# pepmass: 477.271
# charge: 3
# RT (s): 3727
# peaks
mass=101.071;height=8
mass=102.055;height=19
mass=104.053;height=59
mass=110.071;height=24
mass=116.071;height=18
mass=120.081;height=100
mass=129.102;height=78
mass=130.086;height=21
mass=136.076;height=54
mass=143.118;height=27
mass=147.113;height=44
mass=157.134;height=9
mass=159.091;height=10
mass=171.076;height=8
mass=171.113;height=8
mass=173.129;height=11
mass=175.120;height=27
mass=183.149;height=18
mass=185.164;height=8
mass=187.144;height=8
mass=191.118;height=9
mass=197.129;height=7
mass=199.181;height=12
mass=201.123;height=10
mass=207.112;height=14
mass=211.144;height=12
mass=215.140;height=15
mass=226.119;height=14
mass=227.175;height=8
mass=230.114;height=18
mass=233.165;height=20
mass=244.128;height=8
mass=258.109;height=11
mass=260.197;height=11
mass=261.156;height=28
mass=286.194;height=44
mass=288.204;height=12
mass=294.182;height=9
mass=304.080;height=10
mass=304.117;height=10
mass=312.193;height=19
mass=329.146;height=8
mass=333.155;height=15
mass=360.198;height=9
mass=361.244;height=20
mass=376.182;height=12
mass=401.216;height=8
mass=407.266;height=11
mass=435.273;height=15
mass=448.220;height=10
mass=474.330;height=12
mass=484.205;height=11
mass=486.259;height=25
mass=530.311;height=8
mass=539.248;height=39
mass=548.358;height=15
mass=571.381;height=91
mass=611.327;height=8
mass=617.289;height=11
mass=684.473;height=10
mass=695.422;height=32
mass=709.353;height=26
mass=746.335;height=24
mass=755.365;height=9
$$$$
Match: DKELMELPLTLK (confident)
Mods: none | Elemental formula: C64H112N14O20S | Calculated monoisotopic mass: 1428.7898 Da | Explained intensity: 40% | Cleavages seen: 9 of 11 | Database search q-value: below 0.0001 | Precursor neutral mass: 1428.791 Da
Matched peaks: y5+ at 571.381, y1-H2O+ at 129.102, Imm-M at 104.053, y1+ at 147.113, y5++ at 286.194, b4+ at 486.259, b6+ at 746.335, y1-NH3+ at 130.086, y3+ at 361.244, int(PLT) at 312.193, Imm-E at 102.055, b2-H2O+ at 226.119, y4+ at 474.330, b5+ at 617.289, y2+ at 260.197, y6+ at 684.473, int(PLT-H2O) at 294.182, b2+ at 244.128

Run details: Origin (species): Maribacter sp. MAR_2009_72. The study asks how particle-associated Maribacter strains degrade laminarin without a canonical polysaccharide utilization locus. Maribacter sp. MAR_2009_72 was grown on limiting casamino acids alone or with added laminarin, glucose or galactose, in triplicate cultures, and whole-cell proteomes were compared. Experimental condition: strain: MAR_2009_72 (DSM 29384); material: cells; medium: HaHa_100V with 0.3 g/L casamino acids; treatment: galactose; dose: 2 g/L; time: harvest at OD600 0.25. The proteins were cleaved with trypsin. Note that the data were acquired on Q Exactive HF with HCD fragmentation.